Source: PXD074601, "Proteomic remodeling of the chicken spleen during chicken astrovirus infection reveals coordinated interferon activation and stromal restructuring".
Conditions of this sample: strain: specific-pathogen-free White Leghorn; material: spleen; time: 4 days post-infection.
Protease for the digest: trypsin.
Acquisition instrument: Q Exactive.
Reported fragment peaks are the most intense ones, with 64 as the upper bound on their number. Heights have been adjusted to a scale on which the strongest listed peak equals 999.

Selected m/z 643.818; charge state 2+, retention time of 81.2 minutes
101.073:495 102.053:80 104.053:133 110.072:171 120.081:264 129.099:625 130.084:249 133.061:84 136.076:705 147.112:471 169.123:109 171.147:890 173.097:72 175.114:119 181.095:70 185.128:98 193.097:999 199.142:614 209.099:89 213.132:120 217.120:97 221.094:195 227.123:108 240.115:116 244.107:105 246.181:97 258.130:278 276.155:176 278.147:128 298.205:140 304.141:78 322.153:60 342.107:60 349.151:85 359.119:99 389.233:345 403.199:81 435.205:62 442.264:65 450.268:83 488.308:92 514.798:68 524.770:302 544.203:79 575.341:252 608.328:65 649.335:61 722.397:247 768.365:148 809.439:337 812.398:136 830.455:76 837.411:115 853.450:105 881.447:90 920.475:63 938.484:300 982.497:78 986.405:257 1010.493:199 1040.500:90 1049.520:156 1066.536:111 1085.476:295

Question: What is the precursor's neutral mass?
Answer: Taking the proton mass 1.00728 off the m/z and then multiplying by 2 gives 1285.621 Da.

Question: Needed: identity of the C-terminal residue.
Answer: That is lysine (K).

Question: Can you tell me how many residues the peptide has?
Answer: It contains 11 residues.

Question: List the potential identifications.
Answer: GYQESFSVLEK
Confidence: 0.99

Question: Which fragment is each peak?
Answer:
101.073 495 unassigned
102.053 80 unassigned
104.053 133 unassigned
110.072 171 unassigned
120.081 264 imm(F)
129.099 625 unassigned
130.084 249 y1-NH3
133.061 84 unassigned
136.076 705 imm(Y)
147.112 471 y1
169.123 109 unassigned
171.147 890 unassigned
173.097 72 unassigned
175.114 119 unassigned
181.095 70 unassigned
185.128 98 unassigned
193.097 999 a2
199.142 614 unassigned
209.099 89 unassigned
213.132 120 unassigned
217.120 97 unassigned
221.094 195 b2
227.123 108 unassigned
240.115 116 unassigned
244.107 105 unassigned
246.181 97 unassigned
258.130 278 unassigned
276.155 176 y2
278.147 128 unassigned
298.205 140 unassigned
304.141 78 unassigned
322.153 60 unassigned
342.107 60 unassigned
349.151 85 b3
359.119 99 unassigned
389.233 345 y3
403.199 81 unassigned
435.205 62 unassigned
442.264 65 unassigned
450.268 83 unassigned
488.308 92 y4
514.798 68 unassigned
524.770 302 y9-H2O(2+)
544.203 79 unassigned
575.341 252 y5
608.328 65 unassigned
649.335 61 unassigned
722.397 247 y6
768.365 148 unassigned
809.439 337 y7
812.398 136 unassigned
830.455 76 unassigned
837.411 115 unassigned
853.450 105 unassigned
881.447 90 unassigned
920.475 63 y8-H2O
938.484 300 y8
982.497 78 unassigned
986.405 257 unassigned
1010.493 199 unassigned
1040.500 90 unassigned
1049.520 156 y9-NH3
1066.536 111 y9
1085.476 295 unassigned
Likely co-fragmented peptide: VVVC(+45.99)DNGTGFVK/2 at m/z 642.31, with b2 199.142, y2 246.181, y4 450.268, y8 837.411, y9 986.405, y10 1085.476